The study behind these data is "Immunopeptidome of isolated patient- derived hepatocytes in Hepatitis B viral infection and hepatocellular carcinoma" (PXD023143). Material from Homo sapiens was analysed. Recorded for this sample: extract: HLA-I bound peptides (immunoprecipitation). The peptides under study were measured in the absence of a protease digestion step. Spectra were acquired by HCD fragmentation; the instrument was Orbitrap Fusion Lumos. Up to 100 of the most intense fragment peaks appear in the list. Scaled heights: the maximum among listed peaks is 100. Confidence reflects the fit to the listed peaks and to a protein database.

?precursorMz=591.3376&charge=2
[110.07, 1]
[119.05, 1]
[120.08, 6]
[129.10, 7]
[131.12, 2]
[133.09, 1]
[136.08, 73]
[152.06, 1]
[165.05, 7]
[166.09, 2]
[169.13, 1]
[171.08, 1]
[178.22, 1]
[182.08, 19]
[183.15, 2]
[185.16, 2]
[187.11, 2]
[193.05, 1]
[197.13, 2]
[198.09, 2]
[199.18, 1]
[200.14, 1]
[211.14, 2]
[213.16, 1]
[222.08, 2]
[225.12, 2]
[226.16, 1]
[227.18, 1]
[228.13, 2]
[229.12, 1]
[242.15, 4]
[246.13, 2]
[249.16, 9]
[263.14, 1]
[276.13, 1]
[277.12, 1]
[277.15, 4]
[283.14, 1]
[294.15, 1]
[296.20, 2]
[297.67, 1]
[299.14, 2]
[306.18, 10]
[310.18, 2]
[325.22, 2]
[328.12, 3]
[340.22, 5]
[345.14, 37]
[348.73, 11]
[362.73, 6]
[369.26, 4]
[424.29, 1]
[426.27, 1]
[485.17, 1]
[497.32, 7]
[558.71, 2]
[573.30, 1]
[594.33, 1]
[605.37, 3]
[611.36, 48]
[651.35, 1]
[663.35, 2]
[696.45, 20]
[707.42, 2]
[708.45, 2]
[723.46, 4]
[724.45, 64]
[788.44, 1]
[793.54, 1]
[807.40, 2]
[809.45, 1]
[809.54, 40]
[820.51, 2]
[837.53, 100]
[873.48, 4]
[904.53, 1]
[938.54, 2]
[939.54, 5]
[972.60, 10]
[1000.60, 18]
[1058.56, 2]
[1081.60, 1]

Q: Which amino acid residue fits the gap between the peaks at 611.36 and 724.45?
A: The match is leucine or isoleucine (L/I): gap 113.09, residue mass 113.08.

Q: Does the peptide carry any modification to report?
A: No, none.

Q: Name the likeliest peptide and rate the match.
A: RVIQNIIYY 0.99

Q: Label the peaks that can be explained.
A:
mz,ion
136.08,imm. Y
182.08,y(1)
185.16,int. VI-CO
199.18,int. II-CO
200.14,int. NI-CO
213.16,int. VI
227.18,int. II
228.13,int. NI
242.15,int. IQ
249.16,b(4)++
277.15,int. IY
297.67,b(5)-NH3++
306.18,b(5)++
345.14,y(2)
362.73,b(6)++
369.26,b(3)
497.32,b(4)
594.33,b(5)-NH3
611.36,b(5)
696.45,a(6)
707.42,b(6)-NH3
724.45,b(6)
809.54,a(7)
820.51,b(7)-NH3
837.53,b(7)
972.60,a(8)
1000.60,b(8)

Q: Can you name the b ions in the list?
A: b3, b4, b5, b6, b7 and b8.